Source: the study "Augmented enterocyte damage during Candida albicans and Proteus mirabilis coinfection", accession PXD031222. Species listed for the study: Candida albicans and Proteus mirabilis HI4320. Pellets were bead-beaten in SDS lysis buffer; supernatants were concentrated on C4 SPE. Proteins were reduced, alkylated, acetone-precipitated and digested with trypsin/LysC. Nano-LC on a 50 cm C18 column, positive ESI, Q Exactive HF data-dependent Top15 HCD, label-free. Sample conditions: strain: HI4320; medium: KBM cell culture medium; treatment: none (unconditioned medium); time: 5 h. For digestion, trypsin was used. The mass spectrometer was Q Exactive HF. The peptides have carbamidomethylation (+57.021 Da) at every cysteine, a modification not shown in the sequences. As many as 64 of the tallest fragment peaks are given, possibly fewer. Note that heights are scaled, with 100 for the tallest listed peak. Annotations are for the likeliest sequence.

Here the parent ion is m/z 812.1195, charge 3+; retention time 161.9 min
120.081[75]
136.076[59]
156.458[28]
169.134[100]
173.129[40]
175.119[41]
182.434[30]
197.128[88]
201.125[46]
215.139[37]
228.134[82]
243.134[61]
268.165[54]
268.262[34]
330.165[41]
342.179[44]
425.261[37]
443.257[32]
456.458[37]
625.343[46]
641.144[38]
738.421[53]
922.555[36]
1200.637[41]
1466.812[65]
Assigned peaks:
mz,ion
136.076,Imm-Y
175.119,y1
228.134,b2
268.165,PVA internal
330.165,SIE internal
342.179,b3
425.261,y3
625.343,y5
738.421,y6
922.555,y8
1466.812,y13
First choice: INNASIELLPVANYAILAEHLR, probability 90%
Modified residues: none; Calculated mass: 2433.3380 Da; Precursor mass error: -0.5 ppm; Share of listed intensity explained: 45%; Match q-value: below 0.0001; Organism: Proteus mirabilis; Precursor neutral mass: 2433.337 Da